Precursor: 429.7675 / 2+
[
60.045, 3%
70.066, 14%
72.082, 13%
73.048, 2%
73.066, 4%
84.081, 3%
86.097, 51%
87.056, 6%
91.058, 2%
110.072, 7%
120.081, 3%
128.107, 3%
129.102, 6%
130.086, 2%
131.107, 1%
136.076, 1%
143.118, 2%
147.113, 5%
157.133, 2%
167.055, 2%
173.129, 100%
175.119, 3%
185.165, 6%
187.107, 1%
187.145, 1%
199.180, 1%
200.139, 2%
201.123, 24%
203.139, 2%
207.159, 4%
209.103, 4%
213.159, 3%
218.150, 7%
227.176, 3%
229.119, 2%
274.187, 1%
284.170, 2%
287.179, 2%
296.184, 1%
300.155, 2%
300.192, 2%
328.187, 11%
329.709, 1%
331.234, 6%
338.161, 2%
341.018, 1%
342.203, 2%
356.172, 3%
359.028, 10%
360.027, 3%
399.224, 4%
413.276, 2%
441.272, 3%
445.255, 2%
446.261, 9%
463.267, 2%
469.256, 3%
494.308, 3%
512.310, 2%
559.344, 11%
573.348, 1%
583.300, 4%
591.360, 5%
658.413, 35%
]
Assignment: SIVIDLAK
Confidence: 0.99
Modified residues: none
Elemental formula: C39H71N9O12
Calculated monoisotopic mass: 857.5222 Da
Error: -2.1 ppm
Explained intensity: 72%
Peak annotations: 60.045 -> a1 | 72.082 -> V immonium | 84.081 -> K-17 immonium | 86.097 -> L/I immonium | 129.102 -> y1-18 | 130.086 -> y1-17 | 147.113 -> y1 | 173.129 -> a2 | 185.165 -> IV-28 internal | 200.139 -> y2-18 | 201.123 -> b2 | 213.159 -> IV internal | 218.150 -> y2 | 229.119 -> ID internal | 300.155 -> DLA internal | 300.192 -> b3 | 328.187 -> VID internal | 329.709 -> y6^2+ | 331.234 -> y3 | 342.203 -> IDL internal | 413.276 -> b4 | 441.272 -> IVID internal | 446.261 -> y4 | 559.344 -> y5 | 658.413 -> y6

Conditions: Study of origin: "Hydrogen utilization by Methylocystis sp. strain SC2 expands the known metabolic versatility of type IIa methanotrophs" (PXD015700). The sample is from Methylocystis hydrogenophila. The study tests whether the type IIa methanotroph Methylocystis sp. strain SC2 can use hydrogen together with methane to raise biomass and protein yield. Cultures were grown at different CH4/O2 ratios with or without added H2, and their proteomes were compared by label-free proteomics. Conditions of this sample: strain: SC2; material: cells. Digestion enzyme: trypsin. Instrument for these spectra: Q Exactive.